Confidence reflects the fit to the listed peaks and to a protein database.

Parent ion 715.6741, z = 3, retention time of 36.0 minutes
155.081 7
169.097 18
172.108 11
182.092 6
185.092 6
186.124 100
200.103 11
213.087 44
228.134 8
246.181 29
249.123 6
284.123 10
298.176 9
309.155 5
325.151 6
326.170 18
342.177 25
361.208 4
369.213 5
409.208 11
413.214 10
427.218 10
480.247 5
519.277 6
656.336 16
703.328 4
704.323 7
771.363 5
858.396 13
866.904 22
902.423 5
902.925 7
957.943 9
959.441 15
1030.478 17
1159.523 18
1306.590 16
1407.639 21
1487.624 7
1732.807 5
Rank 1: NVQAPDITFEATSDHSADVK, confident, 99%
Mods: none | Elemental formula: C91H141N25O35 | Monoisotopic mass: 2144.0022 Da | Precursor mass error: -0.8 ppm | Explained intensity: 90% | Backbone bonds with an ion: 13 of 19 | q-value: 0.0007 | Precursor neutral mass: 2144.000 Da | Order not shown by the fragments: N1-Q3, P5-I7, S16-A17, V19-K20
Peaks accounted for: 186.12 -> a2, 213.09 -> internal PD, 246.18 -> y2, 342.18 -> b3, 866.90 -> y16^2, 1407.64 -> y13, 169.10 -> internal AP, 326.17 -> internal PDI, 1159.52 -> y11, 1030.48 -> y10, 1306.59 -> y12, 656.34 -> y6, 959.44 -> y9, 858.40 -> y8, 200.10 -> internal QA, 172.11 -> internal QA-CO, 413.21 -> b4, 427.22 -> internal PDIT, 284.12 -> internal APD, 957.94 -> y18-NH3^2, 228.13 -> internal VQ, 902.93 -> y17^2 isotope, 704.32 -> y13^2, 249.12 -> internal TF, 185.09 -> internal PD-CO, 325.15 -> b3-NH3, 519.28 -> y5, 771.36 -> y7, 902.42 -> y17^2, 1732.81 -> y16, 361.21 -> y3, 703.33 -> internal PDITFE

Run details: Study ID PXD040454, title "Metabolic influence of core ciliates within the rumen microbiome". Organism of origin: Capra hircus. Rumen fluid bead-beaten in SDS/DTT lysis buffer, short SDS-PAGE clean-up, in-gel trypsin digestion, C18 ZipTip; nano-LC-MS/MS on Q Exactive HF, label-free quantification (FragPipe/MSFragger, IonQuant). Conditions of this sample: material: rumen fluid. Enzymatic digestion was performed using trypsin. The instrument was Q Exactive HF.